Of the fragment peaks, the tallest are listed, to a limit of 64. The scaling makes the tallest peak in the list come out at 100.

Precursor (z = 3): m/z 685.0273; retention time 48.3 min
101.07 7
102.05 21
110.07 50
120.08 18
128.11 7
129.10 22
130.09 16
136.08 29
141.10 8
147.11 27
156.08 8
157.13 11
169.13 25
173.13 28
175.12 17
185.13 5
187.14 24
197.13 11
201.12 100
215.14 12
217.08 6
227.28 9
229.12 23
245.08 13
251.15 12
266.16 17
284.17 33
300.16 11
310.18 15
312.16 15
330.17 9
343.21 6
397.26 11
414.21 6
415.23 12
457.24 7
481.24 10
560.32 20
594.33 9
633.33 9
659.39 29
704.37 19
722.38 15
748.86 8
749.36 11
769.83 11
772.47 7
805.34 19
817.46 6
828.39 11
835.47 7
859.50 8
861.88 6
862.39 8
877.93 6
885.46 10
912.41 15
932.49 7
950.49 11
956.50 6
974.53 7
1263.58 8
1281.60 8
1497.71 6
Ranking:
#1 ETIHLGALDEDSIVYIHK (99%)
Error: +3.6 ppm
Intensity explained: 46%
Cleavages seen: 13 of 17
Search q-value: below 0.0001
Measured neutral mass: 2052.060 Da
Peak labels:
- 110.07: H immonium
- 284.17: y2
- 659.39: y5
- 136.08: Y immonium
- 147.11: y1
- 129.10: y1-18
- 102.05: a1
- 560.32: y4
- 704.37: b7-18
- 266.16: y2-18
- 130.09: y1-17
- 722.38: b7
- 950.49: b9
- 300.16: internal-ALD
- 397.26: y3
- 885.46: b16(2+)
- 481.24: b4
- 594.33: b5
- 633.33: b6-18
- 859.50: y7
- 1281.60: b12
- 1263.58: b12-18
- 835.47: b8
- 932.49: b9-18
- 772.47: y6
- 974.53: y8
- 817.46: b8-18
- 414.21: internal-YIH

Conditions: Peptides were generated by digestion with trypsin. Precursor fragmentation: HCD.